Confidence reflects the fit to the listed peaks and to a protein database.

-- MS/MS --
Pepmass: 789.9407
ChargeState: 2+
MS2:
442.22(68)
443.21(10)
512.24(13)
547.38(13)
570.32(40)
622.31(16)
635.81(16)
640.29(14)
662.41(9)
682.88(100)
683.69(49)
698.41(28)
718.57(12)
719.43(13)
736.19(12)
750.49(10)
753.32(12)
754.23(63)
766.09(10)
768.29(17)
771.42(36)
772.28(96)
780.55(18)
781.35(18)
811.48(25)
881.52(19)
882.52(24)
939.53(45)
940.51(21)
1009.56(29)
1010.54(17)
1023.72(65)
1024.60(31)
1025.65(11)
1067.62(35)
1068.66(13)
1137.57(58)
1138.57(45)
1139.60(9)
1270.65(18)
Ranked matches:
1. AALGGAAGAGALQQPGLR (prob. 99%)
Explained intensity: 49%
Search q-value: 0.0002
From protein: Nuclear pore complex protein Nup85 (CHLRE_08g383650v5, A0A2K3DI91)
Residues: 217-234
Stretches of unproven order: A2-L3, G4-A7, P15-R18
Peaks accounted for:
442.22  y4
443.21  y4 iso1
512.24  b7
570.32  y5
622.31  b9-H2O
640.29  b9
662.41  y15^2+
698.41  y6
754.23  y17^2+
768.29  b11
811.48  y7
881.52  b12
882.52  y8
939.53  y9
940.51  y9 iso1
1009.56  b13
1010.54  y10
1067.62  y11
1068.66  y11 iso1
1137.57  b14

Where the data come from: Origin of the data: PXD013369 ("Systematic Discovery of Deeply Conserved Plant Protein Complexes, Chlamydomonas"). The sample was prepared from Chlamydomonas reinhardtii. Co-fractionation mass spectrometry (CF-MS) of Chlamydomonas reinhardtii native protein extracts, used to find conserved plant protein complexes. Whole-organism extract of strain UTEX 90 was separated by size exclusion and by ion exchange chromatography. An attempted nuclear extract of the cell-wall-less strain UTEX 2337 was separated by size exclusion. Each fraction was analysed by LC-MS/MS. Sample conditions: run type: fraction series; strain: UTEX 2337 (cell wall-less); material: whole cells; extract: nuclear extract (CelLytic PN kit); method: size exclusion fractionation (BioSep-SEC-s4000), Orbitrap Fusion; fraction: 14. enzyme=trypsin. Fragment masses are of low resolution, good to about 0.5 m/z.